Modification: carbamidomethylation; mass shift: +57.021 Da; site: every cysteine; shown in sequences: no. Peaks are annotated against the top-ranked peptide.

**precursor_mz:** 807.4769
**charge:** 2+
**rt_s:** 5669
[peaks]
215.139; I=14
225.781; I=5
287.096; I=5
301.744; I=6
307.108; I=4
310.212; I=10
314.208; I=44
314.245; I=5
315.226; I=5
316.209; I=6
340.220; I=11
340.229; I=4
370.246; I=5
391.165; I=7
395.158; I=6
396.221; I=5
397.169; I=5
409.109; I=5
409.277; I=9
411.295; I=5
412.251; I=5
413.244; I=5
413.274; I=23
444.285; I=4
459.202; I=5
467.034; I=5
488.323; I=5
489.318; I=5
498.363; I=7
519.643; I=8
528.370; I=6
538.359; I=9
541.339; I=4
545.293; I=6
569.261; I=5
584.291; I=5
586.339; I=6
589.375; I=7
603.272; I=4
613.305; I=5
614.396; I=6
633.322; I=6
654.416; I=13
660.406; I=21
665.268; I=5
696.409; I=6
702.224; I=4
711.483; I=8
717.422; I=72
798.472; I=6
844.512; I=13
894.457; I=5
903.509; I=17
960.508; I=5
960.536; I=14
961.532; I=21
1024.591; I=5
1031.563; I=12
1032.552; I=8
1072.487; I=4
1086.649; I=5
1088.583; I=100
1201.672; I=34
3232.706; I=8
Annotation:
ion	m/z
y11	1088.583
y7	717.422
b3	314.208
y12	1201.672
b4	413.274
y6	660.406
y8	903.509
y9	960.536
b2	215.139
b7	654.416
y10	1031.563
y5	589.375
prec-H2O++	798.472
y4	488.323
Call: TLVVLGAGWGATSILR
Estimated confidence: firm
Modifications: none | Elemental formula: C74H124N20O20 | Mass error: +5.7 ppm | Cleavages seen: 11 of 15 | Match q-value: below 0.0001 | From protein: Probable NADH-ubiquinone oxidoreductase C3A11.07, mitochondrial (SPAC3A11.07, O14121) | Taxon: Schizosaccharomyces pombe | Precursor neutral mass: 1612.939 Da | Order taken from the database: T1-L2, S13-R16

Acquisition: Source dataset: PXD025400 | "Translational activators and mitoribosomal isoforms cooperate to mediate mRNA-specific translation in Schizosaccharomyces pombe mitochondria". The sample material stems from Schizosaccharomyces pombe 927. The protease here was trypsin. Instrument of acquisition: timsTOF Pro.